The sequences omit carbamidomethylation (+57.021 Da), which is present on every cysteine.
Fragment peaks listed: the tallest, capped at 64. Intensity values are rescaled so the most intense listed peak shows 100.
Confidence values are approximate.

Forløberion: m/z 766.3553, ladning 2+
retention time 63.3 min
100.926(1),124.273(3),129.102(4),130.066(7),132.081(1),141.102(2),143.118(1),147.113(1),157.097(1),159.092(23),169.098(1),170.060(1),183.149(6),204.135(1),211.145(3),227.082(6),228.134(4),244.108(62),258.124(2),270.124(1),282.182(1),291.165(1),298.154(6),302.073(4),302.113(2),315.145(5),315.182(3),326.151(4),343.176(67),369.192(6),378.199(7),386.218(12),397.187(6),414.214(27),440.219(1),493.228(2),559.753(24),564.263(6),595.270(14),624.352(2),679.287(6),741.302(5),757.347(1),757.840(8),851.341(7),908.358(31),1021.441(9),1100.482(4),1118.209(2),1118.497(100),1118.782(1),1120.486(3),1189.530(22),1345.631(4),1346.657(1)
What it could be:
1) WGVAPIGGDDADSSGK, probability 0.99
Modifications: none
Matched intensity: 87%
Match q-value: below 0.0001
Neutral mass: 1530.696 Da
Peak annotations: 129.10 = y1-H2O+ | 141.10 = internal-AP-CO | 147.11 = y1+ | 157.10 = internal-GV | 159.09 = imm(W) | 169.10 = internal-AP | 183.15 = internal-PI-CO | 204.14 = y2+ | 211.15 = internal-PI | 228.13 = internal-GVA | 244.11 = b2+ | 282.18 = internal-API | 291.17 = y3+ | 315.18 = a3+ | 343.18 = b3+ | 378.20 = y4+ | 386.22 = a4+ | 414.21 = b4+ | 493.23 = y5+ | 559.75 = y12++ | 564.26 = y6+ | 595.27 = y13++ | 624.35 = b6+ | 679.29 = y7+ | 757.35 = precursor-H2O++ | 757.84 = precursor-NH3++ | 851.34 = y9+ | 908.36 = y10+ | 1021.44 = y11+ | 1100.48 = y12-H2O+ | 1118.50 = y12+ | 1189.53 = y13+ | 1345.63 = y15+

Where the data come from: This one is from Arabidopsis thaliana. Protease for the digest: trypsin. Fragmentation was carried out by HCD, with Q Exactive HF as the instrument.